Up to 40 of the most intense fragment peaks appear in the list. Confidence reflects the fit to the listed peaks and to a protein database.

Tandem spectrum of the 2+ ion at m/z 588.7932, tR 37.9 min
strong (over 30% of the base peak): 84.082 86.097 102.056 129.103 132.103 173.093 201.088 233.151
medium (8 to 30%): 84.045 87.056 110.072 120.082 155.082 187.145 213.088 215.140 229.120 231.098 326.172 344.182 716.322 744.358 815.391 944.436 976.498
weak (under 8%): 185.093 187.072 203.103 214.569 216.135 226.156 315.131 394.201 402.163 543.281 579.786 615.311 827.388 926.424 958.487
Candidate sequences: {"AENSKGEVETL": 0.99}
Chemical formula: C48H81N13O21
Intensity explained: 76%
Bond coverage: 7 of 10
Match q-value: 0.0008
Protein match: Centromere protein F (CENPF, P49454)
Taxon: Homo sapiens
Order not fixed by the main ion series: A1-E2, K5-E7
Ion assignments: imm. E-H2O 84.045 | imm. K-NH3 84.082 | imm. L/I 86.097 | imm. N 87.056 | imm. E 102.056 | y1 132.103 | a2 173.093 | int GE 187.072 | b2 201.088 | int ET-CO 203.103 | int ET-H2O 213.088 | y2-H2O 215.140 | int SK 216.135 | int EV 229.120 | int ET 231.098 | y2 233.151 | b3 315.131 | y3-H2O 344.182 | b4 402.163 | precursor-H2O²⁺ 579.786 | b7 716.322 | b8 815.391 | b9-H2O 926.424 | b9 944.436 | y9-H2O 958.487 | y9 976.498

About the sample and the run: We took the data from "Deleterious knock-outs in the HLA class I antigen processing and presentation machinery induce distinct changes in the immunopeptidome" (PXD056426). Biological source: Homo sapiens. Sample details: strain: HAP1; material: cultured cells; extract: HLA class I immunopeptides (W6/32 immunoprecipitation). Enzyme: none (no digestion step). Fragmentation: HCD; instrument: Q Exactive HF.